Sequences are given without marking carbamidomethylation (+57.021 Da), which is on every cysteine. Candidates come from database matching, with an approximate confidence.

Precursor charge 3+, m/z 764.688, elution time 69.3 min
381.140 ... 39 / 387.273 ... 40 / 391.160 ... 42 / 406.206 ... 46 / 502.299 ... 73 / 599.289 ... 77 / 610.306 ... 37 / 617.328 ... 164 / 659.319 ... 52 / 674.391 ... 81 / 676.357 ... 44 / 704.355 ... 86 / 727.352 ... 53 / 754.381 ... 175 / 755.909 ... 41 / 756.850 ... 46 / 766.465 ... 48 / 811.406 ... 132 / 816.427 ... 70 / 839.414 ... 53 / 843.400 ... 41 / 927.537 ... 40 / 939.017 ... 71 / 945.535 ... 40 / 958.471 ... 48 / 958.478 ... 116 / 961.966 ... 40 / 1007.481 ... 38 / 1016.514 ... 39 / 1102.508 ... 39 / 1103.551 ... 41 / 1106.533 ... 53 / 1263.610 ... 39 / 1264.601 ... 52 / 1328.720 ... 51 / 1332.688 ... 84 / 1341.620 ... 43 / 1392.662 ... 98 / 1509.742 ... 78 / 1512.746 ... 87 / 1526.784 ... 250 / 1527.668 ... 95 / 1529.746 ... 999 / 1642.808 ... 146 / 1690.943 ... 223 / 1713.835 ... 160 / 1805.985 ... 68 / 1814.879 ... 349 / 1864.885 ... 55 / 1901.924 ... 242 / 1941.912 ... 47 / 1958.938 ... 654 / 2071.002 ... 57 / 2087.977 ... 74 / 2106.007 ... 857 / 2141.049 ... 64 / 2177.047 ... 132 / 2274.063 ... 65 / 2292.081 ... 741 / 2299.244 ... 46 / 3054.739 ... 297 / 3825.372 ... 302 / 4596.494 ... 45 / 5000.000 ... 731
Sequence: DAFGSTALHEASFFGHDDIVR (confidence 90%)
Chemical formula: C102H146N28O33; Monoisotopic mass: 2291.0607 Da; Bond coverage: 15 of 20; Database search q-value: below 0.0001; Measured neutral mass: 2291.042 Da
Fragment matches:
387.273  y3
502.299  y4
617.328  y5
754.381  y6
811.406  y7
406.206  y7++
958.471  y8
1263.610  y11
1392.662  y12
1642.808  y14
1713.835  y15
1814.879  y16
1901.924  y17
1958.938  y18
2106.007  y19
2177.047  y20
391.160  b4
756.850  y13-NH3++
1941.912  y18-NH3
2087.977  y19-H2O
2292.081  parent

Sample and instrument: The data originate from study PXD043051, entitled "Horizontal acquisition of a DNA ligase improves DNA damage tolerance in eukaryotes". Organism(s): Adineta vaga. Soluble protein extraction by Dounce lysis, dialysis, FASP tryptic digestion, nanoUHPLC (C18 25 cm) on timsTOF Pro (Bruker) nanoLC-MS/MS. Conditions of this sample: material: whole animal soluble protein extract. Proteins were proteolysed with trypsin. MS used: timsTOF Pro.